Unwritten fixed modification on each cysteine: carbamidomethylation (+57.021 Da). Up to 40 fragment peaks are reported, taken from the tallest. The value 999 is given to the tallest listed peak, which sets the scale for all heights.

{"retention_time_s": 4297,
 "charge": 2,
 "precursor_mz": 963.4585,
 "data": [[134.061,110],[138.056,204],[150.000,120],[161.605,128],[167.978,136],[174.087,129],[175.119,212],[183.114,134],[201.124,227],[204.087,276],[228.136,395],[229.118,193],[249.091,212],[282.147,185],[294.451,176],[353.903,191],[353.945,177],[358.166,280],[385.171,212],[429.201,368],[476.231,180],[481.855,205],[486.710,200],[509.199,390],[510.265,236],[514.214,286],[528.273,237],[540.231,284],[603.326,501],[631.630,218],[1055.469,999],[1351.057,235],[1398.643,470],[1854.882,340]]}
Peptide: N[+0.9840]LEAVETLGSTSTICSDK
P(correct): 0.85
Formula: C78H132N20O34S
Theoretical neutral mass: 1924.8936 Da
Observed mass: 1924.902 Da
Peak identities: y4+ (509.199); y10+ (1055.469); y13+ +ETL (1398.643); b2+ +N[+0.9840]L (229.118); b3+ +E (358.166); b4+ +A (429.201); b5+ +V (528.273); b5-H2O+ (510.265); a2+ (201.124)

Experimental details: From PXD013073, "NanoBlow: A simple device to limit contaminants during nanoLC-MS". Sample origin: Mus musculus. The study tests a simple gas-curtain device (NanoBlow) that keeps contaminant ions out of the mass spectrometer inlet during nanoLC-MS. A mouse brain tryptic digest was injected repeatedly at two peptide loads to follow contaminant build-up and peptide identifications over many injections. Sample conditions: material: brain tryptic digest; dose: 100 ng peptide injected. Digest: trypsin. Mass spectrometer Q Exactive, fragmentation HCD.